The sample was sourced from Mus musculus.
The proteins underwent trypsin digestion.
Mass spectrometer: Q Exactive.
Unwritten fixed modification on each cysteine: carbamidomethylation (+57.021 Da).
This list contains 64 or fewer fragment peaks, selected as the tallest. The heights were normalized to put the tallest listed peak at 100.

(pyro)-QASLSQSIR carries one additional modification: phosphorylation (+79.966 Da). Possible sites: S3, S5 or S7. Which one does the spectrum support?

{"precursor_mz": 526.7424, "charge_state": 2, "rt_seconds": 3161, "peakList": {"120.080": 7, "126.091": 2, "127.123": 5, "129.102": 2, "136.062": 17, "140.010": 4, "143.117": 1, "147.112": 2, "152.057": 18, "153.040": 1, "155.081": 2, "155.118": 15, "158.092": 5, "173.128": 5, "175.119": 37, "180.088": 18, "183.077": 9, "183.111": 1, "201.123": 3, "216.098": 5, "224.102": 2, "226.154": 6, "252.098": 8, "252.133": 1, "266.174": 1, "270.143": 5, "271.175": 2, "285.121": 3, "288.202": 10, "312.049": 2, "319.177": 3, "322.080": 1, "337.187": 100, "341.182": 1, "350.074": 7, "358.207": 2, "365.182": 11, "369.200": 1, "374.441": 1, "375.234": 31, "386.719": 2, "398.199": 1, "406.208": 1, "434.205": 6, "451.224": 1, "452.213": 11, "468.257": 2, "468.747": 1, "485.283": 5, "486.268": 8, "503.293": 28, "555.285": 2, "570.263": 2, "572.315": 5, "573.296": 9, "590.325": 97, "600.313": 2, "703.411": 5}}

Assigned site S3: (pyro)-QAS(ph)LSQSIR. S3, not S5, is consistent with b3 at 350.074, y5 at 590.325 and y6 at 703.411. Ion(s) y3 at 375.234, y4 at 503.293 and y5 at 590.325: match for S3, no match for S7.

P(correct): 0.99
Fragment annotation: y1 175.119 | y2 288.202 | y3 375.234 | y4 503.293 | y5 590.325 | y6 703.411 | b2 183.077 | b3 350.074 | y1-NH3 158.092 | y2-NH3 271.175 | y3-NH3 358.207 | y4-H2O 485.283 | y4-NH3 486.268 | y5-H2O 572.315 | y5-NH3 573.296 | y7-H3PO4++ 386.719 | b3-H3PO4 252.098 | b4-H3PO4 365.182 | b5-H3PO4 452.213 | a2 155.081 | a3 322.080 | int(LS-CO) 173.128 | int(LS-H2O) 183.111 | int(LS) 201.123 | int(SQ) 216.098